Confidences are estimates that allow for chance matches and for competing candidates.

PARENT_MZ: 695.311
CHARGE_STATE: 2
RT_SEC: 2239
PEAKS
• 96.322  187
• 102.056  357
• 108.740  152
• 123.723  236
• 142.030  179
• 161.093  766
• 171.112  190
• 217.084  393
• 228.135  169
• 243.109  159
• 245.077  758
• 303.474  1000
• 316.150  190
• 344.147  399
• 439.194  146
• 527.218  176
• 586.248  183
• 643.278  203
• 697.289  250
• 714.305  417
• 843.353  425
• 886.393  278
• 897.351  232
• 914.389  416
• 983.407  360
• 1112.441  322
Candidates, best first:
  DEVQNGAEASEVAA, probability 99%
Chemical formula: C55H88N16O26; Calculated mass: 1388.6056 Da; Bond coverage: 8 of 13; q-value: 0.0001; Protein match: Anon1A4 (Df31, O16043); Position in protein: 170-183; Precursor neutral mass: 1388.607 Da; Order not fixed by the main ion series: D1-E2, Q4-N5, S10-V12
Fragment matches:
102.06: imm. E
161.09: y2
171.11: VA internal
217.08: a2
228.14: VQ internal
243.11: QN internal
245.08: b2
316.15: a3
344.15: b3
586.25: b5
643.28: b6
697.29: b7-NH3
714.31: b7
843.35: b8
886.39: a9
897.35: b9-NH3
914.39: b9
983.41: b10-H2O
1112.44: b11-H2O

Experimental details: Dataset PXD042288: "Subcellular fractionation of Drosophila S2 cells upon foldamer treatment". Sample organism: Drosophila melanogaster. The sample was digested using trypsin. MS instrument: Q Exactive HF | fragmentation: HCD.